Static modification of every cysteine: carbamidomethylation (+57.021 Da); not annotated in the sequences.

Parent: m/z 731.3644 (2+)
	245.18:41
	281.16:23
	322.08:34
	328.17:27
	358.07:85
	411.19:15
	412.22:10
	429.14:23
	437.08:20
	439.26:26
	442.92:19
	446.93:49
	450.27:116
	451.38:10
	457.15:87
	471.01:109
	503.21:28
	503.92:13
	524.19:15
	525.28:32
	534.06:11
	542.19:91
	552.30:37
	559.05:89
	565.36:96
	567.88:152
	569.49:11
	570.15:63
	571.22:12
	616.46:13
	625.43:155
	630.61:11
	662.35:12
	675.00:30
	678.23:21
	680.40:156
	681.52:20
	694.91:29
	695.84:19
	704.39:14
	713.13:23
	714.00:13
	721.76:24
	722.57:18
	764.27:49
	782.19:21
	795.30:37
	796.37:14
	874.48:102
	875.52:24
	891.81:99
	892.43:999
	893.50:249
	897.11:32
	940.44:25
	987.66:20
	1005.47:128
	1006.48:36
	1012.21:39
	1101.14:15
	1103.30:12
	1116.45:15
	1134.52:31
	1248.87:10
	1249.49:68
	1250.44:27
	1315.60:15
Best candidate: LVDELPDDDFRK
Certainty: high
Precursor error: -0.3 ppm
Explained intensity: 70%
Bonds covered: 10 of 11
Protein: Probable aldo-keto reductase 3 (Os04g0339400, Q7XQ45)
Residues: 230-241
Observed mass: 1460.714 Da
Residues whose order the peaks leave open: F10-R11
Annotation: y7 at 892.43 | y7 iso1 at 893.50 | y5 at 680.40 | y10^2 at 625.43 | y9^2 at 567.88 | y8 at 1005.47 | y3 at 450.27 | y4 at 565.36 | a5 at 542.19 | b4 at 457.15 | y10 at 1249.49 | b5 at 570.15 | b7-18 at 764.27 | b5-18 at 552.30 | y6 at 795.30 | y8 iso1 at 1006.48 | y9 at 1134.52 | y11^2 at 675.00 | y8^2 at 503.21 | y10 iso1 at 1250.44 | b3 at 328.17 | b4-18 at 439.26 | a4 at 429.14 | y5 iso1 at 681.52 | b11 at 1315.60 | y6 iso1 at 796.37 | b5 iso1 at 571.22 | y3 iso1 at 451.38

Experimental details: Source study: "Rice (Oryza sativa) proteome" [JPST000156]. The sample was sourced from Oryza sativa. Recorded for this sample: material: undifferentiated cultured cells; extract: tryptic digest; fraction: SCX fraction 2. Proteins were cut into peptides with trypsin. Analysis was carried out on LTQ Orbitrap. MS2 resolution: low (0.5 m/z tolerance).